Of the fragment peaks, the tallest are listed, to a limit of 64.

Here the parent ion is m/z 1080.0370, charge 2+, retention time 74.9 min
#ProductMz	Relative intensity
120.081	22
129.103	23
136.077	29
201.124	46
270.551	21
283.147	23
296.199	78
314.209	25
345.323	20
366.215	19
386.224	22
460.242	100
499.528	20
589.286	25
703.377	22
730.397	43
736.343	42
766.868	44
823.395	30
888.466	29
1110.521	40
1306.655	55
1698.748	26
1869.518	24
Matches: {"ISIFYNDPVSSLSFEPSEK": "90%"}
Mods: none
Calculated mass: 2158.0470 Da
Mass error: +5.8 ppm
Cleavages seen: 7 of 18
Organism: Saccharomyces cerevisiae
Order not shown by the fragments: I1-S2, F4-D7, P8-V9, S10-L12, S13-F14, P16-K19
Peak annotations: imm(F) at 120.081 | y(1)-H2O at 129.103 | imm(Y) at 136.077 | b(2) at 201.124 | b(3)-H2O at 296.199 | b(3) at 314.209 | y(4) at 460.242 | y(5) at 589.286 | y(7) at 823.395 | y(10) at 1110.521 | y(12) at 1306.655

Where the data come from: The sample was taken from Saccharomyces cerevisiae. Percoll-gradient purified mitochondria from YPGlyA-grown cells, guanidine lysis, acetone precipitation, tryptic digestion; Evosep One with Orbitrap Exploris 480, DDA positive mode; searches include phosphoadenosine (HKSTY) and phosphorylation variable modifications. Digested with trypsin. Fragmentation mode: HCD.